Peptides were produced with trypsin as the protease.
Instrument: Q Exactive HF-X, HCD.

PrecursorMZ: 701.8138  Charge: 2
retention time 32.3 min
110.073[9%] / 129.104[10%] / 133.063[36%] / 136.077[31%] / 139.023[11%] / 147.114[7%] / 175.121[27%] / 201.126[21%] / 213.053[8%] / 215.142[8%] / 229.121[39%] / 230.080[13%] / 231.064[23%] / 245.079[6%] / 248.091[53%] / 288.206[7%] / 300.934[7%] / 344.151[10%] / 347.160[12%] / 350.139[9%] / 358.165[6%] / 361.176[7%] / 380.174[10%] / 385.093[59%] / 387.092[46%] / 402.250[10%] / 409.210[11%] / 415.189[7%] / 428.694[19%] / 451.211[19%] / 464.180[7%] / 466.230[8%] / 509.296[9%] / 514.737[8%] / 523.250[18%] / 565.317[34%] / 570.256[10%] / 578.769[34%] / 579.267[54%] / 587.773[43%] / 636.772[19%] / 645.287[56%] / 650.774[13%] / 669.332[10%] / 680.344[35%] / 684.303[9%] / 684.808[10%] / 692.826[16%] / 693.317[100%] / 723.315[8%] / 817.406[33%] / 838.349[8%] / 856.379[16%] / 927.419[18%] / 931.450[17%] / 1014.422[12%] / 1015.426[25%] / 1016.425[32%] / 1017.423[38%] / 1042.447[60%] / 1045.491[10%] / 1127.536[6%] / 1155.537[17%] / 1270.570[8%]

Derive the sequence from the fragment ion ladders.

Charge 2+ and m/z 701.8138 put the neutral mass of the precursor at 1401.613 Da.

y ladder as read from the C-terminus, with water plus a proton (19.018) as the base:
y1 133.063: +114.045 = N
y2 248.091: +115.028 = D
y3 361.176: +113.085 = L/I
What is left from the last y ion to MH+: 1041.44 = residues left unassigned

Take a proton (1.007) as the start and read the b series from the N-terminus:
b? 380.174: +379.167 = residues left unassigned
b? 451.211: +71.037 = A
b? 579.267: +128.056 = Q
b? 693.317: +114.050 = N
b? 856.379: +163.062 = Y
b? 927.419: +71.040 = A
b? 1042.447: +115.028 = D
b? 1155.537: +113.090 = L/I
b? 1270.570: +115.033 = D
Last b -> MH+ - H2O (whole peptide): 114.04 = N

Result: <gap 379.167>AQNYADLDN, incomplete where a mass is shown. L is written for L/I.

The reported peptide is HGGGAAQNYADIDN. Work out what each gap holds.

The gap of 379.167 is HGGGA, calculated 379.160.
Peptide mass: 1401.591 Da (calculated).

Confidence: very high
Identified fragments: 110.073 = imm(H), 133.063 = y1, 136.077 = imm(Y), 230.080 = y2-H2O, 231.064 = y2-NH3, 248.091 = y2, 344.151 = y3-NH3, 347.160 = b8++, 350.139 = internal YAD, 361.176 = y3, 380.174 = b5, 415.189 = internal ADID, 428.694 = b9++, 451.211 = b6, 464.180 = internal NYAD, 579.267 = b7, 693.317 = b8, 856.379 = b9, 927.419 = b10, 1042.447 = b11, 1127.536 = a12, 1155.537 = b12, 1270.570 = b13